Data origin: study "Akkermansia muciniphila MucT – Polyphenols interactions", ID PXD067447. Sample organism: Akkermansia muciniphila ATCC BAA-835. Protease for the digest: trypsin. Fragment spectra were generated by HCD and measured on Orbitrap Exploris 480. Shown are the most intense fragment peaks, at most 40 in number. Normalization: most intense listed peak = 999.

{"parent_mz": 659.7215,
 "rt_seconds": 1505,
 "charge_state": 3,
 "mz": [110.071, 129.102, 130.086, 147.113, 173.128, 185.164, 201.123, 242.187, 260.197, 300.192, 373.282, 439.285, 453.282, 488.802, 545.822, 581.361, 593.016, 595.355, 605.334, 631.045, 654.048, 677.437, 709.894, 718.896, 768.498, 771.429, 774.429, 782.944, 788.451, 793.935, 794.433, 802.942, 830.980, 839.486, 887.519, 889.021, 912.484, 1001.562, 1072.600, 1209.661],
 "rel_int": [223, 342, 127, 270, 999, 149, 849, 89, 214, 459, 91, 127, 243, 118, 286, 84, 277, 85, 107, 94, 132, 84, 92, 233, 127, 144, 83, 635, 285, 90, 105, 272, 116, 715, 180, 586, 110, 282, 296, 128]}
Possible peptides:
1. SLVIKNLHANVQGTEILK	almost certain
Modified residues: none
Elemental formula: C88H153N25O26
Intensity explained: 93%
Bond coverage: 12 of 17
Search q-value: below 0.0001
Observed mass: 1976.143 Da
Order taken from the database: S1-L2, N6-L7, Q12-E15
Peak identities: 147.113 = y1, 260.197 = y2, 373.282 = y3, 788.451 = y7, 887.519 = y8, 1001.562 = y9, 1072.600 = y10, 1209.661 = y11, 605.334 = y11^2+, 718.896 = y13^2+, 782.944 = y14^2+, 839.486 = y15^2+, 889.021 = y16^2+, 593.016 = y16^3+, 201.123 = b2, 300.192 = b3, 768.498 = b7, 453.282 = b8^2+, 488.802 = b9^2+, 545.822 = b10^2+, 595.355 = b11^2+, 802.942 = b15^2+, 129.102 = y1-18, 130.086 = y1-17, 242.187 = y2-18, 771.429 = y7-17, 709.894 = y13-18^2+, 774.429 = y14-17^2+, 830.980 = y15-17^2+, 793.935 = b15-18^2+, 794.433 = b15-17^2+, 173.128 = a2, 654.048 = precursor-17^3+, 110.071 = imm(H)